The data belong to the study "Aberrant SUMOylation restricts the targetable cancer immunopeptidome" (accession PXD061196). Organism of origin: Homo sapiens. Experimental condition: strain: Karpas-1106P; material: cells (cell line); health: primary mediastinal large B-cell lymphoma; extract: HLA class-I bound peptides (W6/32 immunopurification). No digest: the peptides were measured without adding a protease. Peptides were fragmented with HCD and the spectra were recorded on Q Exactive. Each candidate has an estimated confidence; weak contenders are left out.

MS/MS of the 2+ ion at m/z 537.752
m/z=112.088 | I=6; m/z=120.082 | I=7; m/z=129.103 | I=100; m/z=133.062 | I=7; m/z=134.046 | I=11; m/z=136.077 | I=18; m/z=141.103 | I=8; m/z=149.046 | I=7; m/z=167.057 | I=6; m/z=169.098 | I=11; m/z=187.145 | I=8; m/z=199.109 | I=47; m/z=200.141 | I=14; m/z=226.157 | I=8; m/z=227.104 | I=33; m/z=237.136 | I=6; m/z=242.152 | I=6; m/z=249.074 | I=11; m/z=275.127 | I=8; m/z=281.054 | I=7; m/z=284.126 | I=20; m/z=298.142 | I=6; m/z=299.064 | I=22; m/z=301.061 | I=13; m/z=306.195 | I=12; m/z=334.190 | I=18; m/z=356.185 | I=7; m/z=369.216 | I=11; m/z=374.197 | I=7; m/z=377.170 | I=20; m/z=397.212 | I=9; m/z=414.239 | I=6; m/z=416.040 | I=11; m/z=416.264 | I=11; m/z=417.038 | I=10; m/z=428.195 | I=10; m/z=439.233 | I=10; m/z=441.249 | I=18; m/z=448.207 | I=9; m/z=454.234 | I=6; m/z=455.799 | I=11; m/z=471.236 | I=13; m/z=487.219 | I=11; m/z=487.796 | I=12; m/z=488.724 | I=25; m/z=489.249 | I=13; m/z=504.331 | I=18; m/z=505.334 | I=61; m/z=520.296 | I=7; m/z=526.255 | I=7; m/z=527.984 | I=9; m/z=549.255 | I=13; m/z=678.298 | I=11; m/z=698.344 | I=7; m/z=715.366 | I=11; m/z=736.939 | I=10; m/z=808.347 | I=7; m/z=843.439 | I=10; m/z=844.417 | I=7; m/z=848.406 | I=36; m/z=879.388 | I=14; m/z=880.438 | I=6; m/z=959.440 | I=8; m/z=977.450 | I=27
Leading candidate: PEGLETAKDD (0.90)
Mods: none | Formula: C44H71N11O20 | Explained intensity: 32% | Bond coverage: 9 of 9 | Species: Homo sapiens | Measured neutral mass: 1073.489 Da | Order taken from the database: none
Interpreted peaks:
m/z=112.088 | I=6 | ann=unassigned; m/z=120.082 | I=7 | ann=unassigned; m/z=129.103 | I=100 | ann=unassigned; m/z=133.062 | I=7 | ann=unassigned; m/z=134.046 | I=11 | ann=y_1; m/z=136.077 | I=18 | ann=unassigned; m/z=141.103 | I=8 | ann=unassigned; m/z=149.046 | I=7 | ann=unassigned; m/z=167.057 | I=6 | ann=unassigned; m/z=169.098 | I=11 | ann=unassigned; m/z=187.145 | I=8 | ann=unassigned; m/z=199.109 | I=47 | ann=a_2; m/z=200.141 | I=14 | ann=unassigned; m/z=226.157 | I=8 | ann=unassigned; m/z=227.104 | I=33 | ann=b_2; m/z=237.136 | I=6 | ann=unassigned; m/z=242.152 | I=6 | ann=unassigned; m/z=249.074 | I=11 | ann=y_2; m/z=275.127 | I=8 | ann=unassigned; m/z=281.054 | I=7 | ann=unassigned; m/z=284.126 | I=20 | ann=b_3; m/z=298.142 | I=6 | ann=unassigned; m/z=299.064 | I=22 | ann=unassigned; m/z=301.061 | I=13 | ann=unassigned; m/z=306.195 | I=12 | ann=unassigned; m/z=334.190 | I=18 | ann=unassigned; m/z=356.185 | I=7 | ann=unassigned; m/z=369.216 | I=11 | ann=a_4; m/z=374.197 | I=7 | ann=unassigned; m/z=377.170 | I=20 | ann=y_3; m/z=397.212 | I=9 | ann=b_4; m/z=414.239 | I=6 | ann=unassigned; m/z=416.040 | I=11 | ann=unassigned; m/z=416.264 | I=11 | ann=unassigned; m/z=417.038 | I=10 | ann=unassigned; m/z=428.195 | I=10 | ann=unassigned; m/z=439.233 | I=10 | ann=unassigned; m/z=441.249 | I=18 | ann=unassigned; m/z=448.207 | I=9 | ann=y_4; m/z=454.234 | I=6 | ann=unassigned; m/z=455.799 | I=11 | ann=unassigned; m/z=471.236 | I=13 | ann=b_9++; m/z=487.219 | I=11 | ann=unassigned; m/z=487.796 | I=12 | ann=unassigned; m/z=488.724 | I=25 | ann=unassigned; m/z=489.249 | I=13 | ann=unassigned; m/z=504.331 | I=18 | ann=unassigned; m/z=505.334 | I=61 | ann=unassigned; m/z=520.296 | I=7 | ann=unassigned; m/z=526.255 | I=7 | ann=b_5; m/z=527.984 | I=9 | ann=unassigned; m/z=549.255 | I=13 | ann=y_5; m/z=678.298 | I=11 | ann=y_6; m/z=698.344 | I=7 | ann=b_7; m/z=715.366 | I=11 | ann=unassigned; m/z=736.939 | I=10 | ann=unassigned; m/z=808.347 | I=7 | ann=unassigned; m/z=843.439 | I=10 | ann=unassigned; m/z=844.417 | I=7 | ann=unassigned; m/z=848.406 | I=36 | ann=y_8; m/z=879.388 | I=14 | ann=unassigned; m/z=880.438 | I=6 | ann=unassigned; m/z=959.440 | I=8 | ann=y_9-H2O; m/z=977.450 | I=27 | ann=y_9